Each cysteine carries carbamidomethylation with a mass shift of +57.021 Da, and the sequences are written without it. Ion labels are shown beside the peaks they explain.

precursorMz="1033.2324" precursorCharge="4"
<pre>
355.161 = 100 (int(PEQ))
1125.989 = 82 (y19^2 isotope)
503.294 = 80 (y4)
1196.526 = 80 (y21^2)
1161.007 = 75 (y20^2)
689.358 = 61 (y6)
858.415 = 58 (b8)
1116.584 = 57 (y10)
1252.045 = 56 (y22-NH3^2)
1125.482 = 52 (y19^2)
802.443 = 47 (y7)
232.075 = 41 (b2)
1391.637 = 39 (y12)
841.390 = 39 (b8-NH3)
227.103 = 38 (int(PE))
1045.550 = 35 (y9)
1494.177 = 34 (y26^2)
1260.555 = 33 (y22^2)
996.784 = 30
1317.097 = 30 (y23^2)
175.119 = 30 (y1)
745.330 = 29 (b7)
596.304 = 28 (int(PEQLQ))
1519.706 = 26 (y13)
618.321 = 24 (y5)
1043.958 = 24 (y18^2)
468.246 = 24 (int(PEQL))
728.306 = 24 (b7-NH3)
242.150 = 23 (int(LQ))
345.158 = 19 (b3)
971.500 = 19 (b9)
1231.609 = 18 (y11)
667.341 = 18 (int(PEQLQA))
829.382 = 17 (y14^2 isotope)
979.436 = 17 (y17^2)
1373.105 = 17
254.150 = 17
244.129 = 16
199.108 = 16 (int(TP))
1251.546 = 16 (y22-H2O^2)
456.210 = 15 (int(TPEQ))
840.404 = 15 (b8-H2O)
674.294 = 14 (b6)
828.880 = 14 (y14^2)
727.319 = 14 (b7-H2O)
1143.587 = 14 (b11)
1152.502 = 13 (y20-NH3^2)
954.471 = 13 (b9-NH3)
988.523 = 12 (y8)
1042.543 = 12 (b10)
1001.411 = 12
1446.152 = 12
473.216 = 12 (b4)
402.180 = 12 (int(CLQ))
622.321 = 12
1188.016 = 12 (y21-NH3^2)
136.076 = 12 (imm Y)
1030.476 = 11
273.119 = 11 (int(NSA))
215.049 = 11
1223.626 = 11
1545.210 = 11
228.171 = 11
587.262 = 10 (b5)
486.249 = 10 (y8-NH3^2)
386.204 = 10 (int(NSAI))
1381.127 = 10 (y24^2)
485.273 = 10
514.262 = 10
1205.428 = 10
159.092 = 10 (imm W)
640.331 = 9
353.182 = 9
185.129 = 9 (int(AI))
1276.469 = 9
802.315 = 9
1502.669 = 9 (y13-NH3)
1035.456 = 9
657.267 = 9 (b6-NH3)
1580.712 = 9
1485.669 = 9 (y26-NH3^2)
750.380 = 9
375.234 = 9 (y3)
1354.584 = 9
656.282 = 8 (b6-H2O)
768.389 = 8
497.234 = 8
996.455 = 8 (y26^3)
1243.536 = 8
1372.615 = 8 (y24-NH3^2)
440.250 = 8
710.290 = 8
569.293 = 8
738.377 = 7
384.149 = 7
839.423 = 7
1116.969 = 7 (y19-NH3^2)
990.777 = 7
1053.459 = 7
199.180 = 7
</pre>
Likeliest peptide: ACLQNSAIIATPEQLQAAYED[Dehydrated]GFHQCDAGWLADQTVR
Estimated probability: 85%
PTMs: dehydration on D21 | Formula: C178H269N51O59S2 | Precursor mass error: -1.3 ppm | Intensity explained: 83% | Protein match: Aggrecan core protein (ACAN, P16112) | Location: 174-210 | Measured neutral mass: 4128.900 Da

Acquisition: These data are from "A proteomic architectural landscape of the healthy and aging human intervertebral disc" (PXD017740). The sample derives from Homo sapiens. Sample conditions: material: intervertebral disc; extract: 4M guanidine hydrochloride extract, tryptic peptides; fraction: high pH reversed-phase fraction 2. Enzyme used for proteolysis: trypsin. Which instrument and fragmentation? Orbitrap Fusion Lumos and HCD.